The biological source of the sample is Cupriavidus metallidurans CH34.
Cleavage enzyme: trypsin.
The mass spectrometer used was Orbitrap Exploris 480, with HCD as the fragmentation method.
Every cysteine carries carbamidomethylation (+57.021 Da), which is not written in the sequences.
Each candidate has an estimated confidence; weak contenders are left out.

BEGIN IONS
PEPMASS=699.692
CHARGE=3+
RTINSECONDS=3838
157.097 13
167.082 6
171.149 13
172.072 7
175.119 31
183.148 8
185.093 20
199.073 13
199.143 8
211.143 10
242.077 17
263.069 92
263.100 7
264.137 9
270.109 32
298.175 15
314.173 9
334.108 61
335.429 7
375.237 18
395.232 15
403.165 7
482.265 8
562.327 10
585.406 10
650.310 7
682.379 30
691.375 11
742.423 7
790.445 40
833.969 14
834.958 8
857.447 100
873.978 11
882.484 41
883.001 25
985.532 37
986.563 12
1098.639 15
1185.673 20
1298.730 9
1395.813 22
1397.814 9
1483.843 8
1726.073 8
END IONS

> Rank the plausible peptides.
* M[Oxidation]DAPSPSPISLKPAQADTVR | almost certain

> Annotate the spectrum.
int PS-28 at 157.10, int PS-18 at 167.08, y1 at 175.12, int PI-28 at 183.15, int PS at 185.09, b2-64 at 199.07, int PI at 211.14, b2 at 263.07, b3-64 at 270.11, int SPI at 298.18, b3 at 334.11, y3 at 375.24, int PSPI at 395.23, int PSPIS at 482.27, y15^2 at 790.45, y16^2 at 833.97, y8 at 857.45, y17-17^2 at 873.98, y17^2 at 882.48, y9 at 985.53, y10 at 1098.64, y11 at 1185.67, y12 at 1298.73, y13 at 1395.81

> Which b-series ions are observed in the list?
b2 and b3.

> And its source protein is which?
Transcriptional regulator, IclR family (Rmet_5918, Q1LAP9), residues 15 to 34.

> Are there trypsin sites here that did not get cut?
No.